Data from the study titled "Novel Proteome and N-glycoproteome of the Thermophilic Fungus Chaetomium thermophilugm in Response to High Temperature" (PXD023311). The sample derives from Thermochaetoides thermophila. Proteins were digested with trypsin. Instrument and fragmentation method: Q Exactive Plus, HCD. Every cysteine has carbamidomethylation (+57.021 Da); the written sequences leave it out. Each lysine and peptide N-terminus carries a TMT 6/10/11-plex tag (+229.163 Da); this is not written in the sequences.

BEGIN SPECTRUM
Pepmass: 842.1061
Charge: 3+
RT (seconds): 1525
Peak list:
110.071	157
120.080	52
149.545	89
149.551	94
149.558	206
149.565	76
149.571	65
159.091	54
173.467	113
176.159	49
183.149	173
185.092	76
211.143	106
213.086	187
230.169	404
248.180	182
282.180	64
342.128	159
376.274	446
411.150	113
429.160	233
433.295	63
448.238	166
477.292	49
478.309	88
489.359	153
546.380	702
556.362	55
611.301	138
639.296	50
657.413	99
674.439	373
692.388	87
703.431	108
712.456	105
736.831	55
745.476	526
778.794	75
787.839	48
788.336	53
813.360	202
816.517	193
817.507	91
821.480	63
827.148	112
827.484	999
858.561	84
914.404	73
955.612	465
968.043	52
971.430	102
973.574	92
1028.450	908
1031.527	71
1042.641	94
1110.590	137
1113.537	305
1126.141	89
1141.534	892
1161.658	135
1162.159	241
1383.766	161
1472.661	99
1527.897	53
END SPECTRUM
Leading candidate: W[+31.9898]YSDTGGIPDESPIAQGLK
Confidence in the match: good, 90%
Could also be: none
Modified residues: dioxidation on W1 | Chemical formula: C107[13C]8H176N24[15N]2O37 | Mass error: +2.6 ppm | Bonds covered: 15 of 18 | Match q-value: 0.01 | Residues the ladder does not order: S3-D4, P9-E11
What each peak is: Imm-W (159.091) | int IP-CO (183.149) | int SP (185.092) | int IP (211.143) | int PD (213.086) | intact tag (230.169) | int PIA (282.180) | int PDE (342.128) | y1 (376.274) | int PDES (429.160) | b1 (448.238) | y7++ (478.309) | y2 (489.359) | y3 (546.380) | b2 (611.301) | int PDESPI (639.296) | y4-NH3 (657.413) | y4 (674.439) | y11++ (692.388) | y5 (745.476) | b4 (813.360) | y6 (858.561) | b5 (914.404) | y7 (955.612) | b6 (971.430) | b7 (1028.450) | y8 (1042.641) | a8 (1113.537) | b8 (1141.534) | y11 (1383.766)